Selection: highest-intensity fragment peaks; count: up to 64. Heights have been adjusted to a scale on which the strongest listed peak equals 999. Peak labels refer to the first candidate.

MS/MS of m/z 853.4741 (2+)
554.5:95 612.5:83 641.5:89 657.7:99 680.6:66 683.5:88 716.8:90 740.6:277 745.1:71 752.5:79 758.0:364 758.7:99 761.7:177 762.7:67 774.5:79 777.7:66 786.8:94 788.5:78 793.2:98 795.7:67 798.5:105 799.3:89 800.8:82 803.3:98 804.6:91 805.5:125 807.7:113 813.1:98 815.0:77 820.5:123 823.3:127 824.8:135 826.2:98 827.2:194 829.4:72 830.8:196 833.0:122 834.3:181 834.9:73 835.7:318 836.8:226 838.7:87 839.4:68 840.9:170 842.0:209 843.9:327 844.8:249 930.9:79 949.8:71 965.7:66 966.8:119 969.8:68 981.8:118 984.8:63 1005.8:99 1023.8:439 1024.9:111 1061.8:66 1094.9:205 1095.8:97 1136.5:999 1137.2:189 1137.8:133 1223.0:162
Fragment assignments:
- y5, 554.5
- b7, 612.5
- y6, 641.5
- b8, 683.5
- y7, 740.6
- y16(2+), 761.7
- b10-H2O, 835.7
- b11 or y9, 966.8
- y10-H2O, 1005.8
- y10, 1023.8
- y10 isotope, 1024.9
- y11, 1094.9
- y11 isotope, 1095.8
- y13, 1223.0
Putative peptide: IAVEAGAAGIIVSNHGAR
Conf.: about even, 45%
Lower-ranked matches: -
Measured neutral mass: 1704.934 Da

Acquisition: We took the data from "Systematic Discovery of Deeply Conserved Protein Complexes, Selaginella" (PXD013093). Material from Selaginella moellendorffii was analysed. Sample conditions: run type: fraction series; material: green tissue; extract: native protein extract, size exclusion chromatography; fraction: SEC fraction 26. Proteins were digested with trypsin. Tandem mass spectra were obtained on Orbitrap Fusion Lumos. Fragments were measured at unit resolution, so match them within 0.5 m/z.